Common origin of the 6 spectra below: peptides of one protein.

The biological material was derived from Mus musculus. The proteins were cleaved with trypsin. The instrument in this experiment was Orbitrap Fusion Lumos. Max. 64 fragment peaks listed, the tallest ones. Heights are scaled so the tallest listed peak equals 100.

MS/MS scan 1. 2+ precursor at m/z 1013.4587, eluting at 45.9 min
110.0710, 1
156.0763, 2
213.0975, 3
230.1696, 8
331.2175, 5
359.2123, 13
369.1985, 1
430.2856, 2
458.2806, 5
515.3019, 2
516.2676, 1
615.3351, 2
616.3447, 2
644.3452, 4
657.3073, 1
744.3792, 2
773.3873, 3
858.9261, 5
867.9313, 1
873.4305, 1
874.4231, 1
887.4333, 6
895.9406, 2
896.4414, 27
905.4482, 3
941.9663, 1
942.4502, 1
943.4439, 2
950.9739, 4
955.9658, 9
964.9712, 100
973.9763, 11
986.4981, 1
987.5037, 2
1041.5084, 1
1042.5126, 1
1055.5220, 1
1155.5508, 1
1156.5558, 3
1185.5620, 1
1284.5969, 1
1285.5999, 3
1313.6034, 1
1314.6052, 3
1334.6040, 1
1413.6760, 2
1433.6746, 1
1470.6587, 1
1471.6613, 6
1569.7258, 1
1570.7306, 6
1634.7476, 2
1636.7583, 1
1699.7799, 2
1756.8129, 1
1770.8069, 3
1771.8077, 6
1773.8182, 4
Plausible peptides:
1) (+229.16)-EVGEENVS(+79.97)EEVFRGH | 0.99
Annotation: 110.0710 (imm H) | 156.0763 (y1) | 213.0975 (y2) | 230.1696 (cleaved tag) | 331.2175 (a1) | 359.2123 (b1) | 369.1985 (y3) | 430.2856 (a2) | 458.2806 (b2) | 515.3019 (b3) | 516.2676 (y4) | 615.3351 (y5) | 644.3452 (b4) | 744.3792 (y6) | 773.3873 (b5) | 887.4333 (b6) | 942.4502 (y8-H3PO4) | 986.4981 (b7) | 1041.5084 (y9-H3PO4) | 1055.5220 (b8-H3PO4) | 1155.5508 (y10-H3PO4) | 1284.5969 (y11-H3PO4) | 1313.6034 (b10-H3PO4) | 1470.6587 (y13-H3PO4) | 1569.7258 (y14-H3PO4)

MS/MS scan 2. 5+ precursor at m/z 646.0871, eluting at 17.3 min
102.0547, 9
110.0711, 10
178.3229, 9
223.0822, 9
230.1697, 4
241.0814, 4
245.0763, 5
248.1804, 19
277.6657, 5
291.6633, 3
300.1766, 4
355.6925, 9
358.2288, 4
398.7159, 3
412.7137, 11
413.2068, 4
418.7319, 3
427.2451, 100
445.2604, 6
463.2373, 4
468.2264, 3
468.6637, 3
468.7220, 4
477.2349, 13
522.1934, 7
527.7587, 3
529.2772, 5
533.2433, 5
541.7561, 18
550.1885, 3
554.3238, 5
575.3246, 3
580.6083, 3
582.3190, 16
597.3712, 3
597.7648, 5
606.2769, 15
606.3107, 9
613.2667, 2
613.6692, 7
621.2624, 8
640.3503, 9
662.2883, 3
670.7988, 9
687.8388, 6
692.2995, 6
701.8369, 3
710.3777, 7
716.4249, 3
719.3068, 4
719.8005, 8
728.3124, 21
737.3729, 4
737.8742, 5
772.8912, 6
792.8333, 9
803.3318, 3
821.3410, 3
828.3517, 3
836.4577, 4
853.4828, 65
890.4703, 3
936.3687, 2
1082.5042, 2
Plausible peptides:
1) (+229.16)-QSHQNEEEEDEAVSTEHWHQSPRHA | 0.99
Annotation: 102.0547 (imm E) | 110.0711 (imm H) | 230.1697 (cleaved tag) | 245.0763 (int. ED) | 291.6633 (b3++) | 355.6925 (b4++) | 358.2288 (b1) | 412.7137 (b5++) | 427.2451 (b2-H2O) | 445.2604 (b2) | 463.2373 (y4-NH3) | 468.2264 (b6-H2O++) | 468.7220 (b6-NH3++) | 477.2349 (b6++) | 533.2433 (b7-NH3++) | 541.7561 (b7++) | 554.3238 (a3) | 582.3190 (b3) | 597.7648 (b8-NH3++) | 606.2769 (b8++) | 662.2883 (b9-NH3++) | 670.7988 (b9++) | 710.3777 (b4) | 719.3068 (b10-H2O++) | 719.8005 (b10-NH3++) | 728.3124 (b10++) | 792.8333 (b11++) | 828.3517 (b12++) | 1082.5042 (b7)

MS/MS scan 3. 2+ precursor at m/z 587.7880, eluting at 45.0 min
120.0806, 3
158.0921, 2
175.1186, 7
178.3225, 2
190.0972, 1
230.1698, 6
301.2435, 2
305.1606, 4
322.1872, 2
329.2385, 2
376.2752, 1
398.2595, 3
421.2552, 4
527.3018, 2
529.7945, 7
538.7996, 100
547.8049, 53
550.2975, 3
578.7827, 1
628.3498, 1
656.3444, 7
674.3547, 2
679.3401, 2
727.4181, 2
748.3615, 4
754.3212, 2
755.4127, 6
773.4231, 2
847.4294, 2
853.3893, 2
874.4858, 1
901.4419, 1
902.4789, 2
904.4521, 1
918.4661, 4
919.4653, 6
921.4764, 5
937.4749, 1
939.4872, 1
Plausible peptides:
1) (+229.16)-VS(+79.97)EEVFR | 0.99
Annotation: 120.0806 (imm F) | 158.0921 (y1-NH3) | 175.1186 (y1) | 230.1698 (cleaved tag) | 301.2435 (a1) | 305.1606 (y2-NH3) | 322.1872 (y2) | 329.2385 (b1) | 398.2595 (b2-H3PO4) | 421.2552 (y3) | 527.3018 (b3-H3PO4) | 538.7996 (precursor-H3PO4++) | 550.2975 (y4) | 578.7827 (precursor-H2O++) | 656.3444 (b4-H3PO4) | 679.3401 (y5) | 748.3615 (y6-H3PO4) | 754.3212 (b4) | 755.4127 (b5-H3PO4) | 853.3893 (b5) | 902.4789 (b6-H3PO4)

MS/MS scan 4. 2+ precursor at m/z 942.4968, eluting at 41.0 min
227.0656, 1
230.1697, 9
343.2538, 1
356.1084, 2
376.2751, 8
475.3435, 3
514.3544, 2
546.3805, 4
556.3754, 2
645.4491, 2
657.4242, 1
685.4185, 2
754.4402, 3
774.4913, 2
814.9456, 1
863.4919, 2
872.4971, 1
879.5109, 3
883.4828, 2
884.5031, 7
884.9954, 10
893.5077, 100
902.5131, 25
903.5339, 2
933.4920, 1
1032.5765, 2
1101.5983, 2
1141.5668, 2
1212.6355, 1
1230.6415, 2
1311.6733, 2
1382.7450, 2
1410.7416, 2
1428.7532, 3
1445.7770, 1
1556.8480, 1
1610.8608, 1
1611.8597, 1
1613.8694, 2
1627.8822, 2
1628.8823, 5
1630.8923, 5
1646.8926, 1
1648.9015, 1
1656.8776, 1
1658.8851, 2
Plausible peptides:
1) (+229.16)-LGRES(+79.97)EEEVAVK(+229.16) | 0.99
Annotation: 230.1697 (cleaved tag) | 343.2538 (b1) | 376.2751 (y1) | 475.3435 (y2) | 546.3805 (y3) | 556.3754 (b3) | 645.4491 (y4) | 657.4242 (a4) | 685.4185 (b4) | 754.4402 (b5-H3PO4) | 774.4913 (y5) | 883.4828 (b6-H3PO4) | 893.5077 (precursor-H3PO4++) | 903.5339 (y6) | 933.4920 (precursor-H2O++) | 1032.5765 (y7) | 1101.5983 (y8-H3PO4) | 1141.5668 (b8-H3PO4) | 1230.6415 (y9-H3PO4) | 1311.6733 (b10-H3PO4) | 1410.7416 (b11-H3PO4)

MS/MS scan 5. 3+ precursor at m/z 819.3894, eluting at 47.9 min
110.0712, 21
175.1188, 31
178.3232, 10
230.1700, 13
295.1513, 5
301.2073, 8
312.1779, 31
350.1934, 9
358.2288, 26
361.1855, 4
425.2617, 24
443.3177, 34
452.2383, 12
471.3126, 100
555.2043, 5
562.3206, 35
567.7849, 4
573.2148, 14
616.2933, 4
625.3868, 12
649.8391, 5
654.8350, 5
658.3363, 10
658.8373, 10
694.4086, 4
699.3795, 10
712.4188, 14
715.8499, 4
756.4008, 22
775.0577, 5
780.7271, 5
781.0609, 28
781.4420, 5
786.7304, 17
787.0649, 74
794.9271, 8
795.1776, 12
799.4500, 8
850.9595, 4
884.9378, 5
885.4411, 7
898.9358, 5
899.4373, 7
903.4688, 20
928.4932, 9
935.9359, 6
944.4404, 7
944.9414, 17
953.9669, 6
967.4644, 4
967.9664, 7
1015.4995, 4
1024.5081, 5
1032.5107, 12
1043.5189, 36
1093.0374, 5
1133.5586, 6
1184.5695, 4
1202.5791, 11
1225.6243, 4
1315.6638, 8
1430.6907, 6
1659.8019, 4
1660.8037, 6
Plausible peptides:
1) (+229.16)-AGIPGSSEDLS(+79.97)TEFGHHIHR | 0.98
Annotation: 110.0712 (imm H) | 175.1188 (y1) | 230.1700 (cleaved tag) | 295.1513 (y2-NH3) | 301.2073 (b1) | 312.1779 (y2) | 350.1934 (y5++) | 358.2288 (b2) | 425.2617 (y3) | 443.3177 (a3) | 452.2383 (y7++) | 471.3126 (b3) | 562.3206 (y4) | 573.2148 (int. PGSSED) | 625.3868 (b5) | 658.3363 (y11-H3PO4++) | 658.8373 (y11-H3PO4++ isotope) | 694.4086 (b6-H2O) | 699.3795 (y5) | 712.4188 (b6) | 715.8499 (y12-H3PO4++) | 756.4008 (y6) | 781.4420 (b7-H2O) | 786.7304 (precursor-H3PO4+++) | 799.4500 (b7) | 898.9358 (b16-H3PO4++) | 899.4373 (b16-H3PO4++ isotope) | 903.4688 (y7) | 928.4932 (b8) | 944.4404 (y17-H3PO4++) | 967.4644 (b17-H3PO4++) | 967.9664 (b17-H3PO4++ isotope) | 1032.5107 (y8) | 1043.5189 (b9) | 1133.5586 (y9) | 1202.5791 (y10-H3PO4) | 1225.6243 (b11-H3PO4) | 1315.6638 (y11-H3PO4) | 1430.6907 (y12-H3PO4) | 1659.8019 (b15-H3PO4) | 1660.8037 (b15-H3PO4 isotope)

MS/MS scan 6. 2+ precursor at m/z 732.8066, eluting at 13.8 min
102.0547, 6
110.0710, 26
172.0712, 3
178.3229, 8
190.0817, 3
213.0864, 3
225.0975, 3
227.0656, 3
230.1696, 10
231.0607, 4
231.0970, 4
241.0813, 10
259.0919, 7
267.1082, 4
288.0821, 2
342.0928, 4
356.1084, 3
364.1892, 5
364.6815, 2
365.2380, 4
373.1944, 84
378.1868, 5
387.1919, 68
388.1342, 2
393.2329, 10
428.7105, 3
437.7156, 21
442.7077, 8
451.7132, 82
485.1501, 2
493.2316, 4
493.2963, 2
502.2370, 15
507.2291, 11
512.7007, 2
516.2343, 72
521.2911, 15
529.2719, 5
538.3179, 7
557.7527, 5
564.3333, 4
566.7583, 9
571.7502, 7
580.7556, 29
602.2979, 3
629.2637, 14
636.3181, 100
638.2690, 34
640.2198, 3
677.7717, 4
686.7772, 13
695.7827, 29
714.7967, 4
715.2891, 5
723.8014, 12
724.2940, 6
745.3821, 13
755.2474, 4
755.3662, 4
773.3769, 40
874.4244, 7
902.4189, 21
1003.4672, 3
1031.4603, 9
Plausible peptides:
1) (+229.16)-YQDHEEENDG | 0.98
Annotation: 102.0547 (imm E) | 110.0710 (imm H) | 230.1696 (cleaved tag) | 231.0970 (int. EE-CO) | 241.0813 (int. EE-H2O) | 259.0919 (int. EE) | 267.1082 (int. HE) | 288.0821 (y3-NH3) | 365.2380 (a1) | 388.1342 (int. EEE) | 393.2329 (b1) | 442.7077 (b5-H2O++) | 451.7132 (b5++) | 493.2963 (a2) | 507.2291 (b6-H2O++) | 516.2343 (b6++) | 521.2911 (b2) | 571.7502 (b7-H2O++) | 580.7556 (b7++) | 629.2637 (b8-NH3++) | 636.3181 (b3) | 686.7772 (b9-NH3++) | 723.8014 (precursor-H2O++) | 724.2940 (precursor-NH3++) | 745.3821 (a4) | 755.3662 (b4-H2O) | 773.3769 (b4) | 874.4244 (a5) | 902.4189 (b5) | 1003.4672 (a6) | 1031.4603 (b6)

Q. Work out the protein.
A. Histidine-rich calcium-binding protein (Hrc, Q9WVE4).

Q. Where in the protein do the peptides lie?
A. AGIPGSSEDLSTEFGHHIHR (44-63), EVGEENVSEEVFRGH (97-111), VSEEVFR (103-109), YQDHEEENDG (238-247), QSHQNEEEEDEAVSTEHWHQSPRHA (389-413), LGRESEEEVAVK (417-428).

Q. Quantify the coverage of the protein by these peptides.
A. 11%, that is 82 of 738 residues.